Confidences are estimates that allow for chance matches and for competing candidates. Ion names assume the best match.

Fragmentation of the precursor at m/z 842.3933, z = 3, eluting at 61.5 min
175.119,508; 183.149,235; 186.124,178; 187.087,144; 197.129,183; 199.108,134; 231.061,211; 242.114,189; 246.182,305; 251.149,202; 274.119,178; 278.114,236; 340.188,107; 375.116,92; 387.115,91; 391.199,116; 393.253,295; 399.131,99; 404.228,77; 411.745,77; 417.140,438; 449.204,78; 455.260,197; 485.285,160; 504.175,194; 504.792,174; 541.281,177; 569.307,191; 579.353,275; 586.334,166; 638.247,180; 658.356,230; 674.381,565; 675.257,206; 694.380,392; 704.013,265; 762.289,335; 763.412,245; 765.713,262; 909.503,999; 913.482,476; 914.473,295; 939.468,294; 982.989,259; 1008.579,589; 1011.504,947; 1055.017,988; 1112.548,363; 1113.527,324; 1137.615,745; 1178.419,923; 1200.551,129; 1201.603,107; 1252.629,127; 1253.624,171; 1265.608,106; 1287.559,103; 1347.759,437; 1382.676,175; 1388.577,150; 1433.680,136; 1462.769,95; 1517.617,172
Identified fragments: 246.182 [y(2) +VK]; 393.253 [y(3) +F]; 197.129 [y(3)^2]; 579.353 [y(5) +SV]; 694.380 [y(6) +D]; 411.745 [y(7)^2 +K]; 909.503 [y(8) +S]; 455.260 [y(8)^2]; 1008.579 [y(9) +V]; 504.792 [y(9)^2]; 1137.615 [y(10) +E]; 569.307 [y(10)^2]; 1347.759 [y(12) +PI]; 674.381 [y(12)^2]; 1462.769 [y(13) +D]; 939.468 [y(17)^2]; 982.989 [y(18)^2 +S]; 1011.504 [y(19)^2 +G]; 1055.017 [y(20)^2 +S]; 765.713 [y(21)^3 +W]; 231.061 [b(2) +DD]; 417.140 [b(3) +W]; 504.175 [b(4) +S]; 1178.419 [b(11)]; 638.247 [b(12)^2 +P]; 1388.577 [b(13) +I]; 1517.617 [b(14) +E]; 399.131 [b(3)-H2O]; 186.124 [internal GK]; 274.119 [internal WS]; 340.188 [internal PIE]; 449.204 [internal DSVF]
Matches: {"DDWSGSDGKDDPIEVSKDSVFVK": "99%"}
Chemical formula: C109H165N27O42
Calculated mass: 2524.1605 Da
Precursor error: -1.0 ppm
Cleavages seen: 16 of 22
Observed mass: 2524.158 Da
Residues the ladder does not order: D7-D10, S19-V20, V22-K23

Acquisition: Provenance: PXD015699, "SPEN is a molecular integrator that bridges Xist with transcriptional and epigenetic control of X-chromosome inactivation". The specimen is from Mus musculus. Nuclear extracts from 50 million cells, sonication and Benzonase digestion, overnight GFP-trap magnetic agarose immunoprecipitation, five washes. The sample: material: nuclear extract; extract: GFP-trap immunoprecipitate. Digest: trypsin. Note that the data were acquired on Q Exactive HF-X with HCD fragmentation.